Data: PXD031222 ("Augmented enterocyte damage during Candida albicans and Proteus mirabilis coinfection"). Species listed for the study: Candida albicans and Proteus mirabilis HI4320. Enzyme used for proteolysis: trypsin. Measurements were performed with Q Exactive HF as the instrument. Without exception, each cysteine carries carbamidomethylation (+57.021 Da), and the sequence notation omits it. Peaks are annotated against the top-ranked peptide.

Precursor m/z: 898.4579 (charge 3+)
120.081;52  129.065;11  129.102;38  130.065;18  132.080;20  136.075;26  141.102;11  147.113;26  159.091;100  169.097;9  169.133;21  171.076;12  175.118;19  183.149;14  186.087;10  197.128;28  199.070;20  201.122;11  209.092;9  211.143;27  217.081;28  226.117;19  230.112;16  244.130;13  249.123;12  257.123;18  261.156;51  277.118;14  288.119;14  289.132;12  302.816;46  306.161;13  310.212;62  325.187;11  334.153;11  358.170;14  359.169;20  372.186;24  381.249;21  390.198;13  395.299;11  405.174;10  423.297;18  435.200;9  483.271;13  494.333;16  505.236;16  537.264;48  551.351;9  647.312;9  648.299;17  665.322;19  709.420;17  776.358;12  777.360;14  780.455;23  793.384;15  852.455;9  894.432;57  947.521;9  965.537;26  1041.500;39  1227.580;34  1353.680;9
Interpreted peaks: {"immonium F": 120.08, "internal-AG": 129.07, "y1-H2O": 129.10, "y1": 147.11, "immonium W": 159.09, "internal-PV-CO": 169.13, "a2": 183.15, "internal-AN": 186.09, "internal-PV": 197.13, "internal-SE-H2O": 199.07, "b2": 211.14, "internal-SE": 217.08, "internal-TQ": 230.11, "y2-NH3": 244.13, "internal-FT": 249.12, "internal-QQ": 257.12, "y2": 261.16, "internal-FE": 277.12, "internal-SEA": 288.12, "internal-WF-CO": 306.16, "b3": 310.21, "internal-WF": 334.15, "internal-TQQ": 358.17, "y3-H2O": 372.19, "internal-PVIA": 381.25, "y3": 390.20, "a4": 395.30, "internal-QFE": 405.17, "b4": 423.30, "internal-WFT": 435.20, "b5": 494.33, "internal-FTQQ": 505.24, "y4": 537.26, "b6": 551.35, "y5-H2O": 647.31, "y5-NH3": 648.30, "y5": 665.32, "b8": 709.42, "y6-NH3": 776.36, "b9": 780.46, "y6": 793.38, "y7": 894.43, "b11-H2O": 947.52, "b11": 965.54, "y8": 1041.50, "y9": 1227.58, "b15": 1353.68}
Top hit: IPVIAGTGANATSEAIWFTQQFENK
How sure: 0.99
PTMs: none
Formula: C122H185N31O38
Backbone bonds with an ion: 18 of 24
Protein match: 4-hydroxy-tetrahydrodipicolinate synthase (dapA, B4EY78)
Residues: 77-101
Taxon: Proteus mirabilis
Measured neutral mass: 2692.352 Da
Order not fixed by the main ion series: I1-P2, T7-G8, N10-A11, T12-A15